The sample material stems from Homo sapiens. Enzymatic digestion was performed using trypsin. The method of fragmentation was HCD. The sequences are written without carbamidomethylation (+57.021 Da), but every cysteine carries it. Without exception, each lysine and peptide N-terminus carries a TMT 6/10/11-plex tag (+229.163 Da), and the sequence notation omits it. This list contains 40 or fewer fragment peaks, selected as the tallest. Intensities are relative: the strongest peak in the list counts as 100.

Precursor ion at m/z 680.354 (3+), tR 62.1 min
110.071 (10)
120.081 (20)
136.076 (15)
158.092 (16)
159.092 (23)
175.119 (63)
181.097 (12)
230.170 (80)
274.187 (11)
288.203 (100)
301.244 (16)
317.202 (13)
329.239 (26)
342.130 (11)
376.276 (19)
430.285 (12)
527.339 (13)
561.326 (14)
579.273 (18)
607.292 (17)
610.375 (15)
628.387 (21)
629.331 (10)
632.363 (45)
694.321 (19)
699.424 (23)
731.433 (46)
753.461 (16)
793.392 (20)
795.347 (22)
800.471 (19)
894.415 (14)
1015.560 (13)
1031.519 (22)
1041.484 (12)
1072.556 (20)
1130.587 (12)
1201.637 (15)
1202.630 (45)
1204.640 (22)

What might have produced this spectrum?
1) SPLTATPTFVTDSESTR | 99%

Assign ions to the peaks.
immonium F	120.081
y1-NH3	158.092
y1	175.119
intact tag	230.170
b1	317.202
b3	527.339
y5	579.273
b4-H2O	610.375
b4	628.387
b5	699.424
y7	795.347
b6	800.471
y8	894.415
y9	1041.484

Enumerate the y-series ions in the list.
y1, y5, y7, y8 and y9.

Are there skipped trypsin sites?
Zero.